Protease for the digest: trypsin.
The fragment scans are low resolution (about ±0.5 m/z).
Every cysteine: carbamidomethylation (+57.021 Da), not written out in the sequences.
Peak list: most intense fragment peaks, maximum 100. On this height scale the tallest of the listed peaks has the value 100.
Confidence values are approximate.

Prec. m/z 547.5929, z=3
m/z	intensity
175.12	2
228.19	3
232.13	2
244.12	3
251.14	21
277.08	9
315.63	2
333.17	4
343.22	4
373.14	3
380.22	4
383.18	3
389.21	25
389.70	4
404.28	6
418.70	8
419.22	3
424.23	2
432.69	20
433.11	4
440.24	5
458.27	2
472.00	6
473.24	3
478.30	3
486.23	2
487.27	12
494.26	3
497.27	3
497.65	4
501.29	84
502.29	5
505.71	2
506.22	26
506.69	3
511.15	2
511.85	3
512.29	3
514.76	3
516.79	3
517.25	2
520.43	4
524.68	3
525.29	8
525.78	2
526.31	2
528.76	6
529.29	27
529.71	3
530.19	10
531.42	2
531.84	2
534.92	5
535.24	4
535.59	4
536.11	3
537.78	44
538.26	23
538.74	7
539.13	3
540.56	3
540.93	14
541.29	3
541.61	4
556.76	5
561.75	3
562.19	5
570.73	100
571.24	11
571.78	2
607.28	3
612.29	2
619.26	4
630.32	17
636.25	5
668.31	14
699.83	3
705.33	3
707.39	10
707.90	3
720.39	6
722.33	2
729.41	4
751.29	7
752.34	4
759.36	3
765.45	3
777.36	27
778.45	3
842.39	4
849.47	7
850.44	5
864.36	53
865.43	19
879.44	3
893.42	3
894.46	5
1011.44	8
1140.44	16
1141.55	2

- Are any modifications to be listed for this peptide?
  No modifications to list.

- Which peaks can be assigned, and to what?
  y1+ +R 175.12; y2+ +G 232.13; y3+ +T 333.17; y4+ +A 404.28; y5+ +P 501.29; y5++ 251.14; y6+ +E 630.32; y7+ +F 777.36; y7++ 389.21; y9++ +PV 487.27; y13++ 720.39; b6+ 668.31; b7++ +P 383.18; b8+ +V 864.36; b8++ 432.69; b9+ +F 1011.44; b9++ 506.22; b10+ +E 1140.44; b10++ 570.73; b11++ +P 619.26; b13++ +AT 705.33; y6-H2O+ 612.29; y5+ isotope 502.29; y7+ isotope 778.45; b8+ isotope 865.43; b10+ isotope 1141.55

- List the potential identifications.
  NSEHAEPVFEPATGR
Match probability: 0.99

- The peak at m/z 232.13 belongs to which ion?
  The ion at m/z 232.13 is y2+, corresponding to the last 2 residues (GR), charge 1+.

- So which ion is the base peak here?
  The ion at m/z 570.73 is b10++, corresponding to the first 10 residues (NSEHAEPVFE), charge 2+.

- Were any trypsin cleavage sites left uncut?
  It has none.